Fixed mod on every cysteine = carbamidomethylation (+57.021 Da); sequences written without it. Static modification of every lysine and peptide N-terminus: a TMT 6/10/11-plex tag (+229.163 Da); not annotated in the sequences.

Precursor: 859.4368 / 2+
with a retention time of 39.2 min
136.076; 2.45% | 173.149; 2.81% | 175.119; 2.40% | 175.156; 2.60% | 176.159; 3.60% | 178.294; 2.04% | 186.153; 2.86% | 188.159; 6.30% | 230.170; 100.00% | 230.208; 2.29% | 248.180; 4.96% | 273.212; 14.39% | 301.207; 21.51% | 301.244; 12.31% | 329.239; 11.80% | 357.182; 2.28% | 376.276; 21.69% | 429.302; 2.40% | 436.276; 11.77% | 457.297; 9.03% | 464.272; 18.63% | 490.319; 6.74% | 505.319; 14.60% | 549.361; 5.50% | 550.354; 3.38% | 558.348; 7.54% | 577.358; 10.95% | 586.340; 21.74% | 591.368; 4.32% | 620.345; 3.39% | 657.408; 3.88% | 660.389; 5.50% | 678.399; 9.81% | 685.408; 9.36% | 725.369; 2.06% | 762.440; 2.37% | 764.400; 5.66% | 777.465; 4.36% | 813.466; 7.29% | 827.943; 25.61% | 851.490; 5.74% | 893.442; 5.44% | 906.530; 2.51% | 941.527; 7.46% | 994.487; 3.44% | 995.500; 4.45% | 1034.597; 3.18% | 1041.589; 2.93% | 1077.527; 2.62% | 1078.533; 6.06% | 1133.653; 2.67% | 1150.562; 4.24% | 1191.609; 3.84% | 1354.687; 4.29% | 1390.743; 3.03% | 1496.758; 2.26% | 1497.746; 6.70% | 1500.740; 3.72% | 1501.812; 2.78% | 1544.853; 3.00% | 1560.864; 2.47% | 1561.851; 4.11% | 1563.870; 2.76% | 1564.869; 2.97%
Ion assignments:
376.28  y1+ +K
505.32  y2+ +E
620.35  y3+ +D
764.40  y5+ +GS
893.44  y6+ +E
994.49  y7+ +T
301.21  b1+ +A
464.27  b2+ +Y
577.36  b3+ +L
1077.53  y8-CH4SO+
660.39  b4-CH4SO+
273.21  a1+
436.28  a2+
549.36  a3+
136.08  immonium Y
230.17  intact tag
Top candidate: AYLM(+15.99)TEGSDEK 0.99
Mods: oxidation on M4
Chemical formula: C68[13C]8H122N14[15N]2O26S
Mass error: -3.2 ppm
Matched intensity: 49%
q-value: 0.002
Order not shown by the fragments: G7-S8
Apparently also in the isolation window: VQEVQQVSTNK [z=2] - b2+ 457.30, y2+ 490.32, b3+ 586.34, y3+ 591.37, y4+ 678.40, b4+ 685.41, y5+ 777.47, b5+ 813.47, b6+ 941.53

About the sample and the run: Species in the dataset: Homo sapiens and Mus musculus. Sample details: method: TMT isobaric labelling, high pH reversed-phase fractionation, nanoLC-MS/MS DDA; fraction: fraction 11. Digestion was done with trypsin. For these spectra the fragmentation method was HCD.